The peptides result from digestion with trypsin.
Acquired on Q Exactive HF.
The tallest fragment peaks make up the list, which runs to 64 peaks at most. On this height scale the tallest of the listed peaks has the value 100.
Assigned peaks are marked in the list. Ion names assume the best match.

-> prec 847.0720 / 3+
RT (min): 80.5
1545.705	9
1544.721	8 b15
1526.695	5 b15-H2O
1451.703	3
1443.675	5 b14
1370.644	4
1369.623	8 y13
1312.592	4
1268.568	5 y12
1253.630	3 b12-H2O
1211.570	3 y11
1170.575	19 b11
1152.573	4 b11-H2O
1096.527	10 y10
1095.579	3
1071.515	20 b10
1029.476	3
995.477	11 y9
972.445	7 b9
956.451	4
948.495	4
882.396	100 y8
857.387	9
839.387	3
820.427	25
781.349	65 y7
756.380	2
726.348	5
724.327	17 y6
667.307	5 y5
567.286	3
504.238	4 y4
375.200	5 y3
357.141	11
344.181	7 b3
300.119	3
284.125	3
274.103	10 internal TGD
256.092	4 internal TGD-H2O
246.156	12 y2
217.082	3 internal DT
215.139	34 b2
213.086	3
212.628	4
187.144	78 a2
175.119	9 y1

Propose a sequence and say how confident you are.
TLEATFDHGVVTGDTITGGYEEAR
Estimated probability: 99%
Probably co-isolated: ELPDSGFQPGVASSFR (2+), giving 567.29 = y5, 820.43 = y8, 948.50 = y9, 1451.70 = y14